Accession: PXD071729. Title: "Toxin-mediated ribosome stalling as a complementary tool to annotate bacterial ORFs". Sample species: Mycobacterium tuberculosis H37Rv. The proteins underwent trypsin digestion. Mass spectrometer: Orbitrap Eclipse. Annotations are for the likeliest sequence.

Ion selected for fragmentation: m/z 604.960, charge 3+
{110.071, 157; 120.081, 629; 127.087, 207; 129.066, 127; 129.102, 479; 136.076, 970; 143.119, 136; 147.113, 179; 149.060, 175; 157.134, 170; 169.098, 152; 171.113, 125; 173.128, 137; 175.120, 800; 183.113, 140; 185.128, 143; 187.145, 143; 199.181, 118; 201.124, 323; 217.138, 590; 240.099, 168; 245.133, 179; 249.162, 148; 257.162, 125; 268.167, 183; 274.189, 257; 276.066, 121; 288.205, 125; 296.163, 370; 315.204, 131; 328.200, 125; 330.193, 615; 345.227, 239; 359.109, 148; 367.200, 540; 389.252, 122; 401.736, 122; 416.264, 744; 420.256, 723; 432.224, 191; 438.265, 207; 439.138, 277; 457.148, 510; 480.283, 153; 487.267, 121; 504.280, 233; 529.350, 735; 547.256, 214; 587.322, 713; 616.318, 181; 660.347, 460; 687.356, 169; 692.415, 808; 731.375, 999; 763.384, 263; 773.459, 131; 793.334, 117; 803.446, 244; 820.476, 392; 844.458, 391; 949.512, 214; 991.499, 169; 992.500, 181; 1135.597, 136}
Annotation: 136.076 [imm Y], 175.120 [y1], 217.138 [a2], 245.133 [b2], 257.162 [y2-NH3], 274.189 [y2], 328.200 [y3-NH3], 345.227 [y3], 416.264 [y4], 529.350 [y5], 692.415 [y6], 793.334 [b7], 803.446 [y7-NH3], 820.476 [y7], 949.512 [y8], 1135.597 [y10]
ID: MIATTC(+57.02)DAEQYLAAVR
Match probability: 99%
Close rivals: none
Chemical formula: C76H125N21O26S2; Share of listed intensity explained: 35%; Bond coverage: 11 of 15; From protein: Conserved protein (Rv0455c, O53740); Location: 42-57; Order not fixed by the main ion series: M1-I2, A3-C6